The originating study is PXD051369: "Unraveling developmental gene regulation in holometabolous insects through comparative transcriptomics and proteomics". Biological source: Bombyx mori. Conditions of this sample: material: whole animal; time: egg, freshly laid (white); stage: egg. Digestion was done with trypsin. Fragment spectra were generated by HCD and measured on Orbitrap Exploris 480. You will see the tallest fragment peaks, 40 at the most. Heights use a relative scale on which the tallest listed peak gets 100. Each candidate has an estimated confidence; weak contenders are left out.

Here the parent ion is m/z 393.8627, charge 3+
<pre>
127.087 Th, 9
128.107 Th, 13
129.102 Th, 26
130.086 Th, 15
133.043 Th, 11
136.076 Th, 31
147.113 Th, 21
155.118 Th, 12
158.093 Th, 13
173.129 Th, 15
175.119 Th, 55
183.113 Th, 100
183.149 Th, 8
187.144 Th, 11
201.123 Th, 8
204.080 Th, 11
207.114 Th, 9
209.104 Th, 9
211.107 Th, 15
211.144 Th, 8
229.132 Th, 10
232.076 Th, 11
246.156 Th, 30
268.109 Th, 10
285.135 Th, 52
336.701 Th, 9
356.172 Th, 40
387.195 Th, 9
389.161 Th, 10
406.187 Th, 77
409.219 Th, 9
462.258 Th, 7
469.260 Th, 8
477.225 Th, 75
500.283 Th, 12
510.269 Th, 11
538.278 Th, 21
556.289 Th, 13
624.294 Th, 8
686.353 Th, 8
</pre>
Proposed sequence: FHALSFAC[+57.0215]AR
How sure: firm
PTMs: carbamidomethylation on C8
Share of listed intensity explained: 70%
Measured neutral mass: 1178.566 Da
Fragment annotation:
imm C(cam) 133.043
y(1)-NH3 158.093
int LS-CO 173.129
y(1) 175.119
int LS-H2O 183.113
int LS 201.123
int AC[+57.0215]-CO 204.080
int HA 209.104
y(2)-NH3 229.132
int AC[+57.0215] 232.076
y(2) 246.156
b(2) 285.135
b(3) 356.172
y(3)-NH3 389.161
y(3) 406.187
int HALS 409.219
b(4) 469.260
y(4) 477.225
b(5)-H2O 538.278
b(5) 556.289
y(5) 624.294